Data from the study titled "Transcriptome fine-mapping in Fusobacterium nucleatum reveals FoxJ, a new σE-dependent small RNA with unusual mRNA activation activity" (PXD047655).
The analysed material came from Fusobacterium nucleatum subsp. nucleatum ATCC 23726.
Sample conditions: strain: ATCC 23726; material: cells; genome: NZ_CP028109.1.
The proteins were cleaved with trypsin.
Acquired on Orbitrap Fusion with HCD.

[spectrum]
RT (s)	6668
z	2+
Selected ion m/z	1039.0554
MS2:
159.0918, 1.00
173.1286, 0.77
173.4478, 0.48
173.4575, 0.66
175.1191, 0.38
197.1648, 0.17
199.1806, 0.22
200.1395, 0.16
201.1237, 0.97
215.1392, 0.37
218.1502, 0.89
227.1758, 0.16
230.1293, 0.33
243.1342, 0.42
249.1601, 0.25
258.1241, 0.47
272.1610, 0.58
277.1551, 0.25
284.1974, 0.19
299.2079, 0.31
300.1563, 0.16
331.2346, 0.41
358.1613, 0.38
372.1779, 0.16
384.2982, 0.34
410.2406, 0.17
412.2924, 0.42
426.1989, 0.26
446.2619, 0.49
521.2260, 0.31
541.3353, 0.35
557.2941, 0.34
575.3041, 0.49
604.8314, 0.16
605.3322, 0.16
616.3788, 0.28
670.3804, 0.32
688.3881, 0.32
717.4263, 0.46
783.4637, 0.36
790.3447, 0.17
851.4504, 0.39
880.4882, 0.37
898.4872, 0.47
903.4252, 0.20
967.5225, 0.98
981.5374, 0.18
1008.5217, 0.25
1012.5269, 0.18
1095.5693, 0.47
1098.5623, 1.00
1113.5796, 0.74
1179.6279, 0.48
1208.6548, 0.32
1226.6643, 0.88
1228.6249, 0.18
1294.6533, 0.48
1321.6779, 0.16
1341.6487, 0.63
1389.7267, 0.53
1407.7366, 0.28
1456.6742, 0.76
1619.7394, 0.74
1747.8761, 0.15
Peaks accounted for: y2+ 218.15, y3+ 331.23, y4+ 446.26, y5+ 575.30, y6+ 688.39, y7+ 851.45, y11+ 1179.63, y12+ 1294.65, y13+ 1407.74, b3+ 299.21, b4+ 412.29, b5+ 541.34, b6+ 670.38, b7+ 783.46, b8+ 898.49, b10+ 1012.53, b11+ 1113.58, b11++ 557.29, b12+ 1226.66, b13+ 1389.73, y2-H2O+ 200.14, y2-NH3+ 201.12, b11-H2O+ 1095.57, b12-H2O+ 1208.65, b12-H2O++ 604.83, a4+ 384.30, internal-LL-CO 199.18, internal-TI 215.14, internal-LL 227.18, internal-LE 243.13, internal-IY-CO 249.16, internal-GTI 272.16, internal-IY 277.16, internal-GLL 284.20, internal-DIA 300.16, internal-EID 358.16, internal-LEE 372.18, internal-YIED 521.23, b12-H2O++ isotope 605.33
Assignment: KGLLEEIDGGTIYIEDIAK (0.99)
Elemental formula: C93H153N21O32 | Monoisotopic mass: 2076.0991 Da | Mass error: -1.3 ppm | Intensity explained: 58% | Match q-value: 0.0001 | Protein: Sigma-54 interaction domain protein (atoC, D5RBS7) | Residues: 227-245 | Precursor neutral mass: 2076.096 Da | Order not shown by the fragments: K1-L3, A18-K19